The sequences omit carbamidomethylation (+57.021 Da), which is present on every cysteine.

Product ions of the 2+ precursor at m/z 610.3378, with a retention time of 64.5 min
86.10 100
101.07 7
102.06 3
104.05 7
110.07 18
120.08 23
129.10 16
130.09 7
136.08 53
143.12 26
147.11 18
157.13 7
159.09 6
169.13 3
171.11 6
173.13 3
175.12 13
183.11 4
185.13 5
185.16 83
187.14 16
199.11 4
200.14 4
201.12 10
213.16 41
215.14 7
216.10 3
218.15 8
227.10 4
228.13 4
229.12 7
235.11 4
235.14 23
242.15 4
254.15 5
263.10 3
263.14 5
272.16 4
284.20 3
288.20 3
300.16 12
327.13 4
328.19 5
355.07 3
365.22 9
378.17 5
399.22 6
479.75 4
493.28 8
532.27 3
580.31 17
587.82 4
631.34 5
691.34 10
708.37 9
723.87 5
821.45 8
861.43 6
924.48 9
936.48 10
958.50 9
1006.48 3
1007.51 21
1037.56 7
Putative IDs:
1. VLADIQSGAFAK (99%)
Formula: C55H90N14O17 | Explained intensity: 61% | Precursor neutral mass: 1218.661 Da | Residues whose order the peaks leave open: V1-L2, G8-A9
Fragment annotation:
86.10 100 imm(L/I)
101.07 7 imm(Q)
102.06 3 ?
104.05 7 ?
110.07 18 ?
120.08 23 imm(F)
129.10 16 y1-H2O
130.09 7 y1-NH3
136.08 53 ?
143.12 26 ?
147.11 18 y1
157.13 7 internal LA-CO
159.09 6 ?
169.13 3 ?
171.11 6 ?
173.13 3 ?
175.12 13 ?
183.11 4 ?
185.13 5 internal LA
185.16 83 a2
187.14 16 ?
199.11 4 ?
200.14 4 y2-H2O
201.12 10 y2-NH3
213.16 41 b2
215.14 7 ?
216.10 3 internal QS
218.15 8 y2
227.10 4 ?
228.13 4 ?
229.12 7 internal DI
235.11 4 ?
235.14 23 ?
242.15 4 internal IQ
254.15 5 ?
263.10 3 ?
263.14 5 ?
272.16 4 ?
284.20 3 b3
288.20 3 ?
300.16 12 internal LAD
327.13 4 ?
328.19 5 ?
355.07 3 ?
365.22 9 y3
378.17 5 ?
399.22 6 b4
479.75 4 ?
493.28 8 y5
532.27 3 ?
580.31 17 y6
587.82 4 ?
631.34 5 ?
691.34 10 y7-NH3
708.37 9 y7
723.87 5 ?
821.45 8 y8
861.43 6 ?
924.48 9 ?
936.48 10 y9
958.50 9 ?
1006.48 3 ?
1007.51 21 y10
1037.56 7 ?

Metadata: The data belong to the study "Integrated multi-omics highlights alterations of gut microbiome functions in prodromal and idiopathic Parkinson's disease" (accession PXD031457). Conditions of this sample: organism: human gut metagenome; material: feces. The proteins were cleaved with trypsin. Data acquired on Q Exactive HF.